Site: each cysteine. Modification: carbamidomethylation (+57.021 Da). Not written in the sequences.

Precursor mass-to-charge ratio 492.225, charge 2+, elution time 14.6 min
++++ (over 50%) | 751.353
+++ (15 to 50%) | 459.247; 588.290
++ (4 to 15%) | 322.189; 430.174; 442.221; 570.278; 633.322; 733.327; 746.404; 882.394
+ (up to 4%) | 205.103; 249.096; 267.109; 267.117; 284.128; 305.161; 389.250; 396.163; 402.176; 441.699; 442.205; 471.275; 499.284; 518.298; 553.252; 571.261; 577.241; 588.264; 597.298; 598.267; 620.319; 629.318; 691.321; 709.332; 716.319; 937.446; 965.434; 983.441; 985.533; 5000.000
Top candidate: TMYEHFR (0.99)
PTMs: none; Theoretical neutral mass: 982.4331 Da; Intensity explained: 80%; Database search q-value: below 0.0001; Observed mass: 982.435 Da; Order not shown by the fragments: F6-R7
Ion assignments:
a_2: 205.103
EH internal: 267.109
y_2-NH3: 305.161
y_2: 322.189
b_3: 396.163
YEH internal: 430.174
y_6++: 441.699
y_6++ isotope: 442.205
y_3-NH3: 442.221
y_3: 459.247
y_4-H2O: 570.278
y_4-NH3: 571.261
YEHF internal: 577.241
y_4: 588.290
y_5: 751.353
y_6: 882.394
p: 983.441

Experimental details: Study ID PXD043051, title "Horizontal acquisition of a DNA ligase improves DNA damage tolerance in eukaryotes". Species sampled: Adineta vaga. The sample: material: whole animal soluble protein extract. The enzyme used for digestion was trypsin. The instrument used was timsTOF Pro.